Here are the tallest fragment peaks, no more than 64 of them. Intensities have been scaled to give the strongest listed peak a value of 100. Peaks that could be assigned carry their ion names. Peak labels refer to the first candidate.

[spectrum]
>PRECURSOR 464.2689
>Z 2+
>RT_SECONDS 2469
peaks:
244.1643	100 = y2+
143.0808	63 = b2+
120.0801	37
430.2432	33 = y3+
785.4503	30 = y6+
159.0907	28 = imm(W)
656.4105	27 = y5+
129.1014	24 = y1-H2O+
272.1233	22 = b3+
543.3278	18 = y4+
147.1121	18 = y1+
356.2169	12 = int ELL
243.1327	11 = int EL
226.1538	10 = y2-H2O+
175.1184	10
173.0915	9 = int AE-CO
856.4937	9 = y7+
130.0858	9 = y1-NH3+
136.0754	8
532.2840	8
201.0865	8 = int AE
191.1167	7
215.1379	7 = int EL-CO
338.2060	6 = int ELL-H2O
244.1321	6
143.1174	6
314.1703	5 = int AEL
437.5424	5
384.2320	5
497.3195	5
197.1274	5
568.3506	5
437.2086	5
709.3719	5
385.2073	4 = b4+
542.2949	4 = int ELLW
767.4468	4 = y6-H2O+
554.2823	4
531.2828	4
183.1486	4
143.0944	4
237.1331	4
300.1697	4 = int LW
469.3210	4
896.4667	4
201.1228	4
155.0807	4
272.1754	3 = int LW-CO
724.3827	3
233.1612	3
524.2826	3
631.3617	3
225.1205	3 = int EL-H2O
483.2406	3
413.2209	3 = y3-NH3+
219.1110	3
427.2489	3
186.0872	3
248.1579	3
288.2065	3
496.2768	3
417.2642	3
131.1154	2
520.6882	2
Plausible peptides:
  AAELLWPK (confidence 0.99)
Elemental formula: C45H70N10O11; Calculated mass: 926.5226 Da; Precursor mass error: +0.7 ppm; Bonds covered: 7 of 7; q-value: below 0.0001; Protein match: Dynein heavy chain 7, axonemal (CELE_W05H9.2, Q23178); Residues: 542-549; Measured neutral mass: 926.523 Da

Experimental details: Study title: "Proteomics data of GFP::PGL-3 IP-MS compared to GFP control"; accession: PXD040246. The sample material stems from Caenorhabditis elegans. Experimental condition: material: embryos; treatment: heat stress (26 °C); extract: GFP-Trap immunoprecipitation. The digestion used trypsin. The measurements used Orbitrap Exploris 480 as the mass spectrometer and HCD for fragmentation.